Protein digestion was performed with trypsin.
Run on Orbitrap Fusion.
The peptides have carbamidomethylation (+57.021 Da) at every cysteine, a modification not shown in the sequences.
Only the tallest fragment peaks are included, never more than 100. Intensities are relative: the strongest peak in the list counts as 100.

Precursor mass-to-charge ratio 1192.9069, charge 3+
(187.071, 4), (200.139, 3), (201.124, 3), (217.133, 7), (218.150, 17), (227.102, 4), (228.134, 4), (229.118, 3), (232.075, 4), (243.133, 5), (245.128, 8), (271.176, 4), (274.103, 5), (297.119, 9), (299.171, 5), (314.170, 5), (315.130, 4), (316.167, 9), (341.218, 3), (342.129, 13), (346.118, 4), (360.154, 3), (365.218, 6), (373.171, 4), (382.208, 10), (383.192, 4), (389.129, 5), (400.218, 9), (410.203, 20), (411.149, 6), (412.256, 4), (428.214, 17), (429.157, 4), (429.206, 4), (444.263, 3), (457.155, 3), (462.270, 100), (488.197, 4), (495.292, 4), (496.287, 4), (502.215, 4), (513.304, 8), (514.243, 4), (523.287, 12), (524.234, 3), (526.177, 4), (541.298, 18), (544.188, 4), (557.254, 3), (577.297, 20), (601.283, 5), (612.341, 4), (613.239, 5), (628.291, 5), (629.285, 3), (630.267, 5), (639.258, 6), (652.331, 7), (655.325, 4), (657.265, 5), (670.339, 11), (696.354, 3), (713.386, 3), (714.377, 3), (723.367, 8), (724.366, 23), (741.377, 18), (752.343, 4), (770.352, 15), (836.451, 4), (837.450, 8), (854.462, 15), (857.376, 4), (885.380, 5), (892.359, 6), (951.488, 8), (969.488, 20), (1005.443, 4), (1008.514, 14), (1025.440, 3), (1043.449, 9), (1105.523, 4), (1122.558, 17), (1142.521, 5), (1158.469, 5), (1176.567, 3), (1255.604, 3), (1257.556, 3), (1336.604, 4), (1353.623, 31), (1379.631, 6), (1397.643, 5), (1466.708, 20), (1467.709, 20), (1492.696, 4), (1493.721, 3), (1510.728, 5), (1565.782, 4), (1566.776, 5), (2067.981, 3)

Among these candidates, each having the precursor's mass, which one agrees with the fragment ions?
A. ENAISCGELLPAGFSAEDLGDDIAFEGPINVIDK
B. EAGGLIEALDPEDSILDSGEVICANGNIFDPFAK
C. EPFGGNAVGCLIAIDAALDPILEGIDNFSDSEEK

(B)

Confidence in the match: 99%
What each peak is:
218.15 → y2
365.22 → y3
462.27 → y4
577.30 → y5
724.37 → y6
837.45 → y7
951.49 → y8
1008.51 → y9
1122.56 → y10
1353.62 → y12
1466.71 → y13
1565.78 → y14
315.13 → b4
428.21 → b5
541.30 → b6
670.34 → b7
741.38 → b8
854.46 → b9
969.49 → b10
1397.64 → b14
1510.73 → b15
200.14 → y2-H2O
201.12 → y2-NH3
444.26 → y4-H2O
1105.52 → y10-NH3
1176.57 → y11-NH3
1336.60 → y12-NH3
297.12 → b4-H2O
410.20 → b5-H2O
523.29 → b6-H2O
652.33 → b7-H2O
723.37 → b8-H2O
836.45 → b9-H2O
1379.63 → b14-H2O
400.22 → a5
513.30 → a6
713.39 → a8
187.07 → int. GE
217.13 → int. PF-CO
227.10 → int. PE
228.13 → int. NI
229.12 → int. LD
232.08 → int. CA
243.13 → int. IE
245.13 → int. PF
274.10 → int. SGE
299.17 → int. AGGL
314.17 → int. IEA
316.17 → int. PFA
341.22 → int. GGLI
342.13 → int. DPE
346.12 → int. CAN
360.15 → int. FDP
373.17 → int. LDSG
389.13 → int. DSGE
457.16 → int. DPED
655.33 → int. PEDSIL
1467.71 → y13 13C
1566.78 → y14 13C